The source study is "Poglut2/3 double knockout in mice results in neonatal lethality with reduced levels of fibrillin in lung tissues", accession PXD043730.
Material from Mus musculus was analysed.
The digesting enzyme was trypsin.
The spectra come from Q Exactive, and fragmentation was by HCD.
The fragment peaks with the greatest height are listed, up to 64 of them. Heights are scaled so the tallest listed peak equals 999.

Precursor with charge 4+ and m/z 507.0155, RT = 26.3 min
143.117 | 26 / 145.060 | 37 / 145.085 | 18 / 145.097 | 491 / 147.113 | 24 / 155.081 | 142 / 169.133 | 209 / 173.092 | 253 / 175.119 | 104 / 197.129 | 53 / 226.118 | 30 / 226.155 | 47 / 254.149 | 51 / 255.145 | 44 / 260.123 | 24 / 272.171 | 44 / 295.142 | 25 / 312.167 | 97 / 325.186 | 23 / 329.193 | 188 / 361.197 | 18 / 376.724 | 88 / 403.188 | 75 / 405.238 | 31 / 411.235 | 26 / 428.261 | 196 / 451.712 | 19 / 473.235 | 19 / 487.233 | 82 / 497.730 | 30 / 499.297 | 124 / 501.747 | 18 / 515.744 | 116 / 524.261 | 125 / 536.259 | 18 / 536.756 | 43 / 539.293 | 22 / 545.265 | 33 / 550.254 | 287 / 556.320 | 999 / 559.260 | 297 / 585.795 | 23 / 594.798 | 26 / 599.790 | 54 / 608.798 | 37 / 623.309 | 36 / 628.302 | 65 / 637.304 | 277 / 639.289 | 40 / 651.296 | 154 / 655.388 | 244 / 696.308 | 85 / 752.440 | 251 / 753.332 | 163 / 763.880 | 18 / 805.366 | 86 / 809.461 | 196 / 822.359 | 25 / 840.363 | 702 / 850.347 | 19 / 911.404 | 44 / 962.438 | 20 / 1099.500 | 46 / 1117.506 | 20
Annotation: {"int GS": 145.060, "int PG": 155.081, "int PV-CO": 169.133, "y1": 175.119, "int PV": 197.129, "int GPA": 226.118, "int VGP": 254.149, "y2-NH3": 255.145, "y2": 272.171, "y3-NH3": 312.167, "int PVGA": 325.186, "y3": 329.193, "y8++": 376.724, "b8++": 403.188, "y9++": 405.238, "y4-NH3": 411.235, "y4": 428.261, "b9++": 451.712, "b10++": 487.233, "y5": 499.297, "b11++": 515.744, "y6-NH3": 539.293, "b12-H2O++": 550.254, "y6": 556.320, "b12++": 559.260, "b13-H2O++": 599.790, "b13++": 608.798, "b14-H2O++": 628.302, "b14++": 637.304, "b6": 651.296, "y7": 655.388, "y8": 752.440, "b17++": 763.880, "b8": 805.366, "y9": 809.461, "b12-H2O": 1099.500, "b12": 1117.506}
Best candidate: HGNRGEPGPAGSVGPVGAVGPR
Confidence: 99%
Modifications: none
Elemental formula: C85H137N31O27
Precursor error: +1.4 ppm
Bonds covered: 15 of 21
Organism: Mus musculus